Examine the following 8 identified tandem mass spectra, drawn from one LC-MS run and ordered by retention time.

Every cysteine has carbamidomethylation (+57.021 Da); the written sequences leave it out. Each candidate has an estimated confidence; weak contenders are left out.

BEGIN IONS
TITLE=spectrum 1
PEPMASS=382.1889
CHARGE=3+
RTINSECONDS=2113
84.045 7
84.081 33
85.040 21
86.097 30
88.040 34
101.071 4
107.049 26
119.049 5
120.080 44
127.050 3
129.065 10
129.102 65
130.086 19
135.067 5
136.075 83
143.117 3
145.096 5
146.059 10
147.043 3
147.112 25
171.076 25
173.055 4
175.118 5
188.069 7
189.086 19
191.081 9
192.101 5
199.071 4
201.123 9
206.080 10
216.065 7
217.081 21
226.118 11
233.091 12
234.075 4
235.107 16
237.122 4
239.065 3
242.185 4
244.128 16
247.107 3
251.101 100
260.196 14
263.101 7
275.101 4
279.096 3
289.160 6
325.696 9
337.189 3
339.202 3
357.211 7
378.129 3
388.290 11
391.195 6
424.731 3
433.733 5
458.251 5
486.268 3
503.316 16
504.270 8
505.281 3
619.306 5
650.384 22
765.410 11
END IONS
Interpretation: DYTDFDKIK
Confidence: 99%
Not ruled out: -
Modified residues: none
Cleavages seen: 7 of 8
Protein match: Gfo/Idh/MocA-like oxidoreductase N-terminal domain-containing protein (PHATRDRAFT_49287, B7GA38)
Ion assignments:
147.112: y1
260.196: y2
388.290: y3
503.316: y4
650.384: y5
325.696: y5++
765.410: y6
433.733: y7++
279.096: b2
129.102: y1-H2O
130.086: y1-NH3
242.185: y2-H2O
424.731: y7-H2O++
88.040: a1
251.101: a2
189.086: internal TD-CO
199.071: internal TD-H2O
217.081: internal TD
235.107: internal DF-CO
244.128: internal DK
263.101: internal DF
357.211: internal DKI
378.129: internal DFD
391.195: internal FDK
84.081: immonium K-NH3
86.097: immonium L/I
120.080: immonium F
136.075: immonium Y

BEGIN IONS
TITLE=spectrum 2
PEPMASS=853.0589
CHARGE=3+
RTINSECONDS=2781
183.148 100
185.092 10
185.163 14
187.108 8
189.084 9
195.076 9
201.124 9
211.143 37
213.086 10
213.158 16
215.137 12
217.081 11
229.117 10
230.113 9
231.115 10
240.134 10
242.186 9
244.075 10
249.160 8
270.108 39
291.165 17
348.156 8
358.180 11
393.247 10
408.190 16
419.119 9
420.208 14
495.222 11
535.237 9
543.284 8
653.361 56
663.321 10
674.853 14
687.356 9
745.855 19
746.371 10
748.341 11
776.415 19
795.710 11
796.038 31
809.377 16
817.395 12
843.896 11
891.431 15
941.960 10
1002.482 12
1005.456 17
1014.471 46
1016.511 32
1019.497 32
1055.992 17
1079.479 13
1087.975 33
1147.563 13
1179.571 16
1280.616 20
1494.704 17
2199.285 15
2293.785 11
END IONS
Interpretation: GDPIM[Oxidation]SDSEFDSLKQDLKDEGSK
Confidence: 90%
Not ruled out: -
Modified residues: oxidation on M5
Cleavages seen: 11 of 22
Protein match: Uncharacterized protein (PTTT1_LOCUS765, A0A8J9WZ54)
Ion assignments:
291.165: y3
420.208: y4
535.237: y5
663.321: y6
776.415: y7
891.431: y8
1019.497: y9
1014.471: y18++
1087.975: y19++
795.710: y21+++
270.108: b3
1002.482: y9-NH3
1005.456: y18-H2O++
1055.992: y19-CH4SO++
1079.479: y19-NH3++
348.156: internal IM[Oxidation]S
358.180: internal PIM[Oxidation]
Further peaks fit a co-eluting peptide: VLDVTYNASNNELVR, charge 2, m/z 853.94; its peaks: b2 213.158, y9 1016.511, y10 1179.571, y11 1280.616, y13 1494.704

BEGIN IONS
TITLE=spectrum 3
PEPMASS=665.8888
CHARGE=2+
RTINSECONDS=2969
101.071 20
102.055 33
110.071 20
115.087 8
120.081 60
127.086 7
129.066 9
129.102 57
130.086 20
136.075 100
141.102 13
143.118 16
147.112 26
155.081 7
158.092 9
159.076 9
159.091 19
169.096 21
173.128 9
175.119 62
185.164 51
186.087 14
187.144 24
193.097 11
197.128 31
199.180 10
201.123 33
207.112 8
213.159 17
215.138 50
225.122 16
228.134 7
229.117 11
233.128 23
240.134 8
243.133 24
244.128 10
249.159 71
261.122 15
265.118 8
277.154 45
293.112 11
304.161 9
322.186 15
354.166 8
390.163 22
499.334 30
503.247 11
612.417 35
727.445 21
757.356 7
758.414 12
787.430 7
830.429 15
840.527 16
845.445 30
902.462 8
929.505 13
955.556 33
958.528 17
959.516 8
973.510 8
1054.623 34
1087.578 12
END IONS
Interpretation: YLVDIDIPVKR
Confidence: 99%
Not ruled out: -
Modified residues: none
Cleavages seen: 8 of 10
Protein match: Phosphomannomutase (PMM1, B7G492)
Ion assignments:
175.119: y1
499.334: y4
612.417: y5
727.445: y6
840.527: y7
955.556: y8
1054.623: y9
277.154: b2
929.505: b8
158.092: y1-NH3
249.159: a2
136.075: immonium Y
Further peaks fit a co-eluting peptide: ELELSNENLLR, charge 2, m/z 665.36; its peaks: b2 243.133, y6 758.414, y7 845.445, y8 958.528, y9 1087.578

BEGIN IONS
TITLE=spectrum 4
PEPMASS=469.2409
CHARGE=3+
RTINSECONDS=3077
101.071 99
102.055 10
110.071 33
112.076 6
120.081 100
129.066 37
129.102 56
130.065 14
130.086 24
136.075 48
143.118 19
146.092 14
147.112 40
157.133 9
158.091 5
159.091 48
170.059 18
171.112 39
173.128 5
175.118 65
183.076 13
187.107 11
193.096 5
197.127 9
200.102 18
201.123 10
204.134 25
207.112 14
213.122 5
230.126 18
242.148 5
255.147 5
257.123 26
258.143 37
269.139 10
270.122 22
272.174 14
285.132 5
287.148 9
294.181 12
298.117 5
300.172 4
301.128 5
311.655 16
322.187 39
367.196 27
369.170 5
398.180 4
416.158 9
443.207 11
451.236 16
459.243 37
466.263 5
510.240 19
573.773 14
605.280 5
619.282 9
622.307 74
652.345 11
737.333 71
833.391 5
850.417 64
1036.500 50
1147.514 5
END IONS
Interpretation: IGAQWLDYHFR
Confidence: 99%
Not ruled out: -
Modified residues: none
Cleavages seen: 9 of 10
Protein match: glucan 1,3-beta-glucosidase (PTTT1_LOCUS32160, A0A8J9X6L2)
Ion assignments:
175.118: y1
322.187: y2
459.243: y3
230.126: y3++
622.307: y4
311.655: y4++
737.333: y5
369.170: y5++
850.417: y6
1036.500: y7
171.112: b2
242.148: b3
158.091: y1-NH3
605.280: y4-NH3
833.391: y6-NH3
510.240: y7-NH3++
1147.514: y8-NH3
573.773: y8-H2O++
652.345: b6-NH3
143.118: a2
129.066: internal GA
200.102: internal AQ
257.123: internal GAQ
272.174: internal WL-CO
285.132: internal HF
300.172: internal WL
301.128: internal YH
416.158: internal DYH
101.071: immonium Q
110.071: immonium H
120.081: immonium F
136.075: immonium Y
159.091: immonium W

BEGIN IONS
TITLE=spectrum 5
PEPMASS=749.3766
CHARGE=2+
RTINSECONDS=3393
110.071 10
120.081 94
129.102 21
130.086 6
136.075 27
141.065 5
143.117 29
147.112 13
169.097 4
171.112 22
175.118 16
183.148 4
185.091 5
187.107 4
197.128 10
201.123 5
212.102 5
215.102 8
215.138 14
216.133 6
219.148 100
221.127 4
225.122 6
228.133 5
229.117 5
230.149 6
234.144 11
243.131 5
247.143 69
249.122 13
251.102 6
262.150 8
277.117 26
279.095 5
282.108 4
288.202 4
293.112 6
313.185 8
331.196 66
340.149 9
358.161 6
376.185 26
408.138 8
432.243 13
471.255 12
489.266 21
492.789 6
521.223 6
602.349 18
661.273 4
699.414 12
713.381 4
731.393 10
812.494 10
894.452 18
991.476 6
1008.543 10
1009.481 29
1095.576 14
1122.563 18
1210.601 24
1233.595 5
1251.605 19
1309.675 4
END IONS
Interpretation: VFEIDYELGTPSK
Confidence: 99%
Not ruled out: -
Modified residues: none
Cleavages seen: 11 of 12
Protein match: C2 domain-containing protein (PTTT1_LOCUS25733, A0A8J9SN20)
Ion assignments:
147.112: y1
234.144: y2
331.196: y3
432.243: y4
602.349: y6
731.393: y7
894.452: y8
1122.563: y10
1251.605: y11
247.143: b2
376.185: b3
489.266: b4
1009.481: b8
129.102: y1-H2O
130.086: y1-NH3
216.133: y2-H2O
313.185: y3-H2O
713.381: y7-H2O
1233.595: y11-H2O
471.255: b4-H2O
991.476: b8-H2O
219.148: a2
143.117: internal LG-CO
171.112: internal LG
185.091: internal PS
201.123: internal ID-CO
215.138: internal EI-CO
225.122: internal EI-H2O
229.117: internal ID
243.131: internal EI
249.122: internal FE-CO
251.102: internal DY-CO
277.117: internal FE
279.095: internal DY
293.112: internal YE
340.149: internal EID-H2O
358.161: internal EID
408.138: internal DYE
521.223: internal EIDY
120.081: immonium F
136.075: immonium Y

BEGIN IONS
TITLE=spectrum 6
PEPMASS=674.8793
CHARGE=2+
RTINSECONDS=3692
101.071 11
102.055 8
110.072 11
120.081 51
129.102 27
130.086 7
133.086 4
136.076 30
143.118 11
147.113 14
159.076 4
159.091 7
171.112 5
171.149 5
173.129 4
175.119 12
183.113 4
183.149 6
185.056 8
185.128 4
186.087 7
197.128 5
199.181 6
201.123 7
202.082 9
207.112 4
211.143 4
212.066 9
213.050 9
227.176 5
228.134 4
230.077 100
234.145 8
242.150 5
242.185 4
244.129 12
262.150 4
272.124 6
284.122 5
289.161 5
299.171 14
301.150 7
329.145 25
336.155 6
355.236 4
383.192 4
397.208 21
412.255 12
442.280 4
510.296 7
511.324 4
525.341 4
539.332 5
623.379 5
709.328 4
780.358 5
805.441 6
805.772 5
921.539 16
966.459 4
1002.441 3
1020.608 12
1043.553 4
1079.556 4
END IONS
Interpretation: DNVVGLQLIYSK
Confidence: 99%
Not ruled out: -
Modified residues: none
Cleavages seen: 8 of 11
Protein match: NADH:ubiquinone oxidoreductase intermediate-associated protein 30 domain-containing protein (PHATRDRAFT_49580, B7GB40)
Ion assignments:
147.113: y1
234.145: y2
397.208: y3
510.296: y4
623.379: y5
921.539: y8
1020.608: y9
230.077: b2
329.145: b3
129.102: y1-H2O
130.086: y1-NH3
212.066: b2-H2O
213.050: b2-NH3
202.082: a2
301.150: a3
143.118: internal GL-CO
171.112: internal GL
199.181: internal LI-CO
227.176: internal LI
242.150: internal LQ
299.171: internal GLQ
355.236: internal LQL
412.255: internal GLQL
101.071: immonium Q
136.076: immonium Y

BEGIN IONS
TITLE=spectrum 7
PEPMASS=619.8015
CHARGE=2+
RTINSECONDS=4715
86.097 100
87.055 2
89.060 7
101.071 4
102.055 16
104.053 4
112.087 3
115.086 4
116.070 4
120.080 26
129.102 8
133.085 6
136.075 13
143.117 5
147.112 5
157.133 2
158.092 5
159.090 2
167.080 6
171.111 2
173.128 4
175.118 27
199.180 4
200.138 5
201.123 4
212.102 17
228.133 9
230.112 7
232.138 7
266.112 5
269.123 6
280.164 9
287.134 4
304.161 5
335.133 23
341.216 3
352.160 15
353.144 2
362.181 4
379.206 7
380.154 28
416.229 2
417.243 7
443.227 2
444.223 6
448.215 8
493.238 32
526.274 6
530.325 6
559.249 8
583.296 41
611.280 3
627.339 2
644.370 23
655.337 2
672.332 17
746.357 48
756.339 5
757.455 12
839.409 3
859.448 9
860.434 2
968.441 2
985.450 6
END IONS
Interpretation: [Gln->pyro-Glu]-QGPNLYGFFGR
Confidence: 99%
Not ruled out: -
Modified residues: cyclisation to pyroglutamate on the N-terminus
Cleavages seen: 8 of 10
Protein match: Cytochrome c domain-containing protein (PTTT1_LOCUS8145, A0A8J9SZX4)
Ion assignments:
175.118: y1
232.138: y2
379.206: y3
526.274: y4
583.296: y5
746.357: y6
859.448: y7
266.112: b3
380.154: b4
493.238: b5
158.092: y1-NH3
362.181: y3-NH3
352.160: a4
611.280: p-NH3++
200.138: internal NL-CO
212.102: internal PN
228.133: internal NL
269.123: internal GPN
448.215: internal NLYG
86.097: immonium L/I
87.055: immonium N
101.071: immonium Q
112.087: immonium R-NH3
120.080: immonium F
136.075: immonium Y

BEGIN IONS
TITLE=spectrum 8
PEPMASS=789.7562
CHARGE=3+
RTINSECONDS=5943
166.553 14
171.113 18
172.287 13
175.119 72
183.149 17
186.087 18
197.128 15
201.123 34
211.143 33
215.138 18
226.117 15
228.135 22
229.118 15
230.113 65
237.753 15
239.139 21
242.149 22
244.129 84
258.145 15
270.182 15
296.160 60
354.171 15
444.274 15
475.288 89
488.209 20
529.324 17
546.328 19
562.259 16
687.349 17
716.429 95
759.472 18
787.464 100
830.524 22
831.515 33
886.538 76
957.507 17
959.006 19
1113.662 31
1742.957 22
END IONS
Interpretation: QTGFASLGDYTLGGIVAGLAGALSK
Confidence: 90%
Not ruled out: -
Modified residues: none
Cleavages seen: 7 of 24
Protein match: Uncharacterized protein (PTTT1_LOCUS38931, A0A8J9SB20)
Ion assignments:
475.288: y5
546.328: y6
716.429: y8
787.464: y9
886.538: y10
1113.662: y13
230.113: b2
201.123: y4-NH3++
488.209: b5-NH3
687.349: b7-H2O
171.113: internal LG
197.128: internal TL-H2O
215.138: internal TL
228.135: internal LGG
242.149: internal AGL
258.145: internal SLG
270.182: internal GIV

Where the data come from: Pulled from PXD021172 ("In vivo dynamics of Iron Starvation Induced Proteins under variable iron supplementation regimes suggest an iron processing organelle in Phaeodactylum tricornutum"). The sample originates from Phaeodactylum tricornutum. The study follows the in vivo localisation of fluorescently tagged iron starvation induced proteins in the diatom Phaeodactylum tricornutum under different iron sources and iron status. A global proteomic analysis compared iron-deficient cells with iron-deficient cells exposed to the siderophore-analogue gallium-desferrichrome (Ga(III)-DFCH) to identify cellular responses to siderophores. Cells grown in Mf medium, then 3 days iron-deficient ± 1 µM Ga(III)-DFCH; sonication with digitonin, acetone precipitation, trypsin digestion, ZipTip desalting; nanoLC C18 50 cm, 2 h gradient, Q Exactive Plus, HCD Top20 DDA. Recorded for this sample: material: cells. The digesting enzyme was trypsin. What were the spectra measured on? Q Exactive Plus.